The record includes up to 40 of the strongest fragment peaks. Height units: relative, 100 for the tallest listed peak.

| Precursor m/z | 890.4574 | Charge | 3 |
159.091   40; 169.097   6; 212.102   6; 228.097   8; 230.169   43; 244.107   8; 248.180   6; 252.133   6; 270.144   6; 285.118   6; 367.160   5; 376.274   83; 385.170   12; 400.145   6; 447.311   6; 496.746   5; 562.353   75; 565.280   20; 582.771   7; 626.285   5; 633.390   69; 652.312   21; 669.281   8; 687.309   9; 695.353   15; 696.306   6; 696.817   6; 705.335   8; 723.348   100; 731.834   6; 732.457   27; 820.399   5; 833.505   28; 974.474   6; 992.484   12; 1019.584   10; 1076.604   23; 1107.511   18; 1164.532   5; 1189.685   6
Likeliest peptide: [+229.1629]-YD[+57.0215]SAPATDGSGTALGWTVAWK[+229.1629] (0.75)
Measured neutral mass: 2668.350 Da
Fragment annotation: 376.274 (y(1) +K[+229.1629]) | 562.353 (y(2) +W) | 633.390 (y(3) +A) | 732.457 (y(4) +V) | 833.505 (y(5) +T) | 1019.584 (y(6) +W) | 1076.604 (y(7) +G) | 1189.685 (y(8) +L) | 565.280 (b(2) +[+229.1629]-YD[+57.0215]) | 652.312 (b(3) +S) | 723.348 (b(4) +A) | 820.399 (b(5) +P) | 992.484 (b(7) +AT) | 1107.511 (b(8) +D) | 1164.532 (b(9) +G) | 705.335 (b(4)-H2O) | 974.474 (b(7)-H2O) | 695.353 (a(4)) | 169.097 (internal AP) | 244.107 (internal GW) | 252.133 (internal PAT-H2O) | 270.144 (internal PAT) | 385.170 (internal PATD) | 159.091 (imm W) | 230.169 (tag ion)

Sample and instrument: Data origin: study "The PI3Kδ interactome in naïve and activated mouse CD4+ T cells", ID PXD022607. Sample origin: Mus musculus. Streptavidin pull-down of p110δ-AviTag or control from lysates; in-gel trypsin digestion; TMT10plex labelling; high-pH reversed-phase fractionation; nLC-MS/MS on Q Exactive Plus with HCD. Recorded for this sample: material: CD4+ T cell blasts; extract: streptavidin affinity purification; mixed: p110δ-AviTag vs control pull-down, unstimulated vs TCR-stimulated. The sample was digested using trypsin. Run on Q Exactive Plus, fragmented with HCD.